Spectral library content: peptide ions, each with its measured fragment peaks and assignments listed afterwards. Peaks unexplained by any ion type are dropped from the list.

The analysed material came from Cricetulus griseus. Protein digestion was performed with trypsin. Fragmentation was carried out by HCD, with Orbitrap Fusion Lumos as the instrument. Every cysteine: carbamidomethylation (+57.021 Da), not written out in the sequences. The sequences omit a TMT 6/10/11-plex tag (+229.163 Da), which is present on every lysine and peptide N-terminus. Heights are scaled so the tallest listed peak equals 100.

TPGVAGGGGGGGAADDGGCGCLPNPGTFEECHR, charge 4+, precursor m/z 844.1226
  peak 172.072 I=11 internal-GGG
  peak 175.119 I=17 y1
  peak 212.103 I=15 internal-PN
  peak 229.093 I=10 internal-GGGG
  peak 230.170 I=57 cleaved tag
  peak 331.219 I=42 b1
  peak 472.209 I=12 y3
  peak 485.293 I=47 b3
  peak 556.367 I=30 a4
  peak 566.747 I=17 y9^2
  peak 584.361 I=100 b4
  peak 601.252 I=16 y4
  peak 655.399 I=49 b5
  peak 712.420 I=22 b6
  peak 730.295 I=16 y5
  peak 769.442 I=19 b7
  peak 826.460 I=16 b8
  peak 877.364 I=20 y6
  peak 978.411 I=13 y7
  peak 1035.432 I=19 y8
  peak 1115.465 I=12 y9-NH3
  peak 1132.486 I=87 y9
  peak 1246.529 I=12 y10
  peak 1343.582 I=100 y11
P(correct): 99%

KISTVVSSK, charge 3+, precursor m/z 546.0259
  peak 230.170 I=100 cleaved tag
  peak 294.218 I=14 b1^2
  peak 376.277 I=52 y1
  peak 394.276 I=17 b3^2
  peak 435.794 I=8 b4-H2O^2
  peak 444.800 I=34 b4^2
  peak 463.308 I=17 y2
  peak 494.335 I=30 b5^2
  peak 540.022 I=6 precursor-H2O^3
  peak 543.869 I=12 b6^2
  peak 550.341 I=40 y3
  peak 587.428 I=7 b1
  peak 649.409 I=30 y4
  peak 748.476 I=7 y5
  peak 888.594 I=7 b4
  peak 936.554 I=20 y7
  peak 1049.640 I=6 y8
P(correct): 99%

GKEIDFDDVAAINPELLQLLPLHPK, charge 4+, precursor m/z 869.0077
  peak 199.108 I=6 internal-PE-CO
  peak 212.103 I=8 internal-NP
  peak 227.103 I=17 internal-PE
  peak 230.170 I=18 cleaved tag
  peak 242.150 I=7 internal-LQ
  peak 305.697 I=6 y3^2
  peak 340.187 I=9 internal-PEL
  peak 341.146 I=7 internal-NPE
  peak 348.204 I=6 internal-PLH
  peak 376.276 I=14 y1
  peak 453.270 I=4 internal-PELL
  peak 473.328 I=100 y2
  peak 501.306 I=15 b5^2
  peak 610.388 I=12 y3
  peak 632.354 I=12 b7^2
  peak 689.867 I=65 b8^2
  peak 739.401 I=31 b9^2
  peak 774.920 I=56 b10^2
  peak 810.439 I=94 b11^2
  peak 820.525 I=38 y5
  peak 866.981 I=29 b12^2
  peak 924.002 I=35 b13^2
  peak 933.610 I=6 y6
  peak 1037.051 I=5 b15^2
  peak 1378.729 I=5 b8
  peak 1548.831 I=4 b10
  peak 1619.878 I=6 b11
  peak 1732.962 I=4 b12
  peak 1846.998 I=4 b13
P(correct): 99%